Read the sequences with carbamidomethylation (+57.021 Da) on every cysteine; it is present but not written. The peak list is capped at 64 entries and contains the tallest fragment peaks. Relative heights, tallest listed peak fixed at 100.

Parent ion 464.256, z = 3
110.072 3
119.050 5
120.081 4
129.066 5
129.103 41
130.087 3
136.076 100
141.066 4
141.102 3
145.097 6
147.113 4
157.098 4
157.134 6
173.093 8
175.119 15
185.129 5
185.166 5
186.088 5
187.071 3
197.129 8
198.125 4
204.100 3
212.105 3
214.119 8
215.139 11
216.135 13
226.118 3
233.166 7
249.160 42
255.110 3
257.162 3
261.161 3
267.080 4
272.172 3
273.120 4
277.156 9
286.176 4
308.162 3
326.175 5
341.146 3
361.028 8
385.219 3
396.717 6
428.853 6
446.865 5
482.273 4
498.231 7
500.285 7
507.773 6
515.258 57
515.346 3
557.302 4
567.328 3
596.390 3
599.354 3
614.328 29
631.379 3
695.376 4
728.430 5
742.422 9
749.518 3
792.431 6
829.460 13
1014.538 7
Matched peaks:
y1 +K 147.113
y4^2 +M(ox)KV 261.161
y6 +SS 695.376
y7 +P 792.431
y7^2 396.717
y1-H2O 129.103
y1-NH3 130.087
y6-CH4SO 631.379
y7-CH4SO 728.430
b3-H2O 326.175
a2 215.139
Potential peptides:
1) EITALAPSSM(ox)KVK - 60%

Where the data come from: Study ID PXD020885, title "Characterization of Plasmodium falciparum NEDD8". The biological source of the sample is Saccharomyces cerevisiae. Digested with trypsin. Peptides were fragmented with HCD and the spectra were recorded on Q Exactive HF.